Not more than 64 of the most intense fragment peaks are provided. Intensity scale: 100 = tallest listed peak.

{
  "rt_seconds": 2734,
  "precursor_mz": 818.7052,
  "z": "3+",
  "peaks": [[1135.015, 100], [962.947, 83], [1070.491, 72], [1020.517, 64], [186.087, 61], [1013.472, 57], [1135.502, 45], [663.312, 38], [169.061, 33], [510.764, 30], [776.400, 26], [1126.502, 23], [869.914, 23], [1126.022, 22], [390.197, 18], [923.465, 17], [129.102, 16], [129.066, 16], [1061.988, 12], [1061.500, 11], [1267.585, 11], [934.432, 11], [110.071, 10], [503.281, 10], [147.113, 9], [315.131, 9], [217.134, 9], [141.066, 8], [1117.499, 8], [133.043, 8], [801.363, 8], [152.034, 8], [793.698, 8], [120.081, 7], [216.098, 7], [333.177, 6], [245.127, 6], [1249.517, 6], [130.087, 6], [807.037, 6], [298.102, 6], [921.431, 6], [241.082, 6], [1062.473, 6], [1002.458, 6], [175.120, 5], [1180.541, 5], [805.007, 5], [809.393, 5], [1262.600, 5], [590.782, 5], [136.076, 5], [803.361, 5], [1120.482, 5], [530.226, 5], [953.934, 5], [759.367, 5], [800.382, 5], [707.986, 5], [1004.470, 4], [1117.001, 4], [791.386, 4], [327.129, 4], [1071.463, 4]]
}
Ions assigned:
  147.113 y1
  333.177 y3
  390.197 y4
  503.281 y5
  663.312 y6
  776.400 y7
  923.465 y8
  1020.517 y9
  510.764 y9^2
  1180.541 y10
  590.782 y10^2
  1267.585 y11
  869.914 y15^2
  934.432 y16^2
  962.947 y17^2
  1013.472 y18^2
  1070.491 y19^2
  1135.015 y20^2
  186.087 b2
  315.131 b3
  530.226 b5
  129.102 y1-H2O
  130.087 y1-NH3
  759.367 y7-NH3
  953.934 y17-H2O^2
  1004.470 y18-H2O^2
  1061.500 y19-H2O^2
  1061.988 y19-NH3^2
  1126.502 y20-NH3^2
  169.061 b2-NH3
  298.102 b3-NH3
  216.098 internal NT
  217.134 internal PF-CO
  245.127 internal PF
  120.081 immonium F
  133.043 immonium C(cam)
Top hit: GQENTGETRVDSC(cam)PFIC(cam)LGGEK (prob. 99%)
Mass error: -0.6 ppm
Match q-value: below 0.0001
Protein match: Microtubule-associated protein (Map4, E9PZ43)
Neutral mass: 2453.094 Da
Stretches of unproven order: G1-Q2, T8-D11, G20-E21

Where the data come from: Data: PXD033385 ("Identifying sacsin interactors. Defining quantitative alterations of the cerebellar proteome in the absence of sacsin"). The study's record names Homo sapiens and Mus musculus. Sample conditions: strain: C57BL/6; material: cerebellum; genotype: Sacs knockout; extract: whole tissue lysate (8 M urea); method: Orbitrap Exploris 480. Enzyme used for proteolysis: trypsin. Fragmentation was carried out by HCD.